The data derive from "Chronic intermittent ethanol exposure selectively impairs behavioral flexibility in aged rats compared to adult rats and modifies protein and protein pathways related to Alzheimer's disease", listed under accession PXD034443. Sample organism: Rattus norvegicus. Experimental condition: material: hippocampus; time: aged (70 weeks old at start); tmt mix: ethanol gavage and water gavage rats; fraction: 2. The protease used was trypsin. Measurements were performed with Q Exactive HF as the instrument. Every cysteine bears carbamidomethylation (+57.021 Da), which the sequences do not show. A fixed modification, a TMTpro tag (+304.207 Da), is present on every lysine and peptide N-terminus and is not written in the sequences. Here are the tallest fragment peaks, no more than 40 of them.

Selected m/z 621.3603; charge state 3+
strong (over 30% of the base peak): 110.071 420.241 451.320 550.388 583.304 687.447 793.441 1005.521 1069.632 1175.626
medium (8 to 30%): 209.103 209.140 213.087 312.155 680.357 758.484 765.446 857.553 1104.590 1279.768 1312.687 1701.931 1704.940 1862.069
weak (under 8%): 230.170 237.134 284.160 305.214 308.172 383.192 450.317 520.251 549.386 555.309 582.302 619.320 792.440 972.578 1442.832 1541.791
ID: DYPLPDVAHVK - high, 99%
Modified residues: only the fixed ones
Molecular formula: C74[13C]14H138N16[15N]4O23
Theoretical neutral mass: 1861.0595 Da
Error: -0.2 ppm
Matched intensity: 92%
Bonds covered: 10 of 10
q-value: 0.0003
Protein: Cytochrome c oxidase subunit 4 isoform 1, mitochondrial (Cox4i1, P10888)
Organism: Rattus norvegicus
Fragment matches: 451.320: y1, 550.388: y2, 687.447: y3, 758.484: y4, 857.553: y5, 972.578: y6, 1069.632: y7, 1279.768: y9, 1442.832: y10, 420.241: b1, 583.304: b2, 680.357: b3, 793.441: b4, 1005.521: b6, 1104.590: b7, 1175.626: b8, 1312.687: b9, 555.309: a2, 765.446: a4, 1862.069: precursor, 209.103: int. AH, 209.140: int. HV-CO, 213.087: int. PD, 237.134: int. HV, 308.172: int. VAH, 312.155: int. PDV, 383.192: int. PDVA, 520.251: int. PDVAH, 619.320: int. PDVAHV, 110.071: imm(H), 305.214: tag ion